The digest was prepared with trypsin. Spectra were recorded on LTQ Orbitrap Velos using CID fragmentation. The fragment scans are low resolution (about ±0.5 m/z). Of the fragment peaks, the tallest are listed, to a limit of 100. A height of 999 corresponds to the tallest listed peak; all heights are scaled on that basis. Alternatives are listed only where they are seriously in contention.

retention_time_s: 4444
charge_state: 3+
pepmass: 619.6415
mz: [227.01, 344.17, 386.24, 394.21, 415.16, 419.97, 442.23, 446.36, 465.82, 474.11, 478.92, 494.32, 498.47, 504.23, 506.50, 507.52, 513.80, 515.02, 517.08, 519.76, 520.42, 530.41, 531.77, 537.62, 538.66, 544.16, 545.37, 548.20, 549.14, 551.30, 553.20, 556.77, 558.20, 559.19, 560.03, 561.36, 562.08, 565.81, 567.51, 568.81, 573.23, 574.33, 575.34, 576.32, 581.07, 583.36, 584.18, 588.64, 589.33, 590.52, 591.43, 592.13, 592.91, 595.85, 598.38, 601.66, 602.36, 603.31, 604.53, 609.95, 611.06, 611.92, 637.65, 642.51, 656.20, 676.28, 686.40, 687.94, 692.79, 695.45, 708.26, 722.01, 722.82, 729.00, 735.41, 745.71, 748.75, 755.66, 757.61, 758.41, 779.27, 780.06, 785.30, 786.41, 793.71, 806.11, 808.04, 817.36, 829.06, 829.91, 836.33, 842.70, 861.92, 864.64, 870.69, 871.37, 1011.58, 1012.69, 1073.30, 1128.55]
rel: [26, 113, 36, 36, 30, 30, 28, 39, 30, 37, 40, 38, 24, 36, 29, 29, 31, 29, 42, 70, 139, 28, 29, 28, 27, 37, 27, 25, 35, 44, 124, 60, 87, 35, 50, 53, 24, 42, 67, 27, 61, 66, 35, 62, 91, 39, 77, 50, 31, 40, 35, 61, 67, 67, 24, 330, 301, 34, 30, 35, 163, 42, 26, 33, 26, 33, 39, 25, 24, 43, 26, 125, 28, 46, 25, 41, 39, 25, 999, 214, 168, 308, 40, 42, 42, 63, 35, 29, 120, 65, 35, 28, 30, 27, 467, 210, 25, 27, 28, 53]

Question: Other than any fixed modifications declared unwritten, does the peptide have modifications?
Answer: Negative.

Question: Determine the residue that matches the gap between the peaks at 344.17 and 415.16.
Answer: The match is alanine (A): gap 70.99, residue mass 71.04.

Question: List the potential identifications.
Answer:
1) KDVDDLVDDIKDAAPEV: 98%

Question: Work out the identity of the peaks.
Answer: 757.61 b14^2, 870.69 b16^2, 601.66 y6, 722.01 b13^2, 344.17 y3, 581.07 b16^3, 573.23 b5, 1128.55 b10, 785.30 b7, 415.16 y4

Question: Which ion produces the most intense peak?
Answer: The peak at m/z 757.61 is b14^2: the first 14 residues (KDVDDLVDDIKDAA), charge 2+.